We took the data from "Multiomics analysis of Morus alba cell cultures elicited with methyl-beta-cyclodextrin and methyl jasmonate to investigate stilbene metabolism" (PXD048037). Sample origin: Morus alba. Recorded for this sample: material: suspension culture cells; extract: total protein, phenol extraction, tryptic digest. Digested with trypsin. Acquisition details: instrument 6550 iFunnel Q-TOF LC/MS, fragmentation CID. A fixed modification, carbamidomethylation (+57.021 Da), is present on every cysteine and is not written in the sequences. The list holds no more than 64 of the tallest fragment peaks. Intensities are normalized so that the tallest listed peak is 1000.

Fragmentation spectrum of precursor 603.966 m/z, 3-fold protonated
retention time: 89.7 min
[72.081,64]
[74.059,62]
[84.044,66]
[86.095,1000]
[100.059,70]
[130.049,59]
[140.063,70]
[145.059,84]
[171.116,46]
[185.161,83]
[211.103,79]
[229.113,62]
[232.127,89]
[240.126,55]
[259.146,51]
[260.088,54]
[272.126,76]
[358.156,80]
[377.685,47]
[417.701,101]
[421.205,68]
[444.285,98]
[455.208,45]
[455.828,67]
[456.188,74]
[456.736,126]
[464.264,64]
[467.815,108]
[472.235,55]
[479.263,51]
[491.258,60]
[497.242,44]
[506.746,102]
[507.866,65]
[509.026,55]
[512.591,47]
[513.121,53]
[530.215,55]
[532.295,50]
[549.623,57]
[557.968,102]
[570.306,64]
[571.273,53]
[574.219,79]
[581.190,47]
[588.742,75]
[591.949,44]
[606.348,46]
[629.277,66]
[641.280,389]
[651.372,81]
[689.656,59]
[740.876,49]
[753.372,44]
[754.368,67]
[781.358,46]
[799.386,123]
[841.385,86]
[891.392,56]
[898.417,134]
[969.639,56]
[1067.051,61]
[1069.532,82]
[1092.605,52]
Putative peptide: N(+0.98)GVEEVLGLGSLSDYEK [very high, 98%]
Molecular formula: C78H124N18O31 | Calculated mass: 1808.8680 Da | Backbone bonds with an ion: 9 of 16 | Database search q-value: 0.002 | From protein: Malate dehydrogenase (L484_018688, W9S9W9) | Residues the ladder does not order: N1-V3, L7-G8, S13-E16
Peak assignments: 74.06 = y1++ | 641.28 = y5 | 754.37 = y6 | 377.69 = y6++ | 841.39 = y7 | 421.21 = y7++ | 898.42 = y8 | 272.13 = b3 | 530.22 = b5 | 629.28 = b6 | 799.39 = b8 | 497.24 = y9-H2O++ | 781.36 = b8-H2O | 145.06 = a2 | 72.08 = imm. V | 84.04 = imm. E-H2O | 86.10 = imm. L/I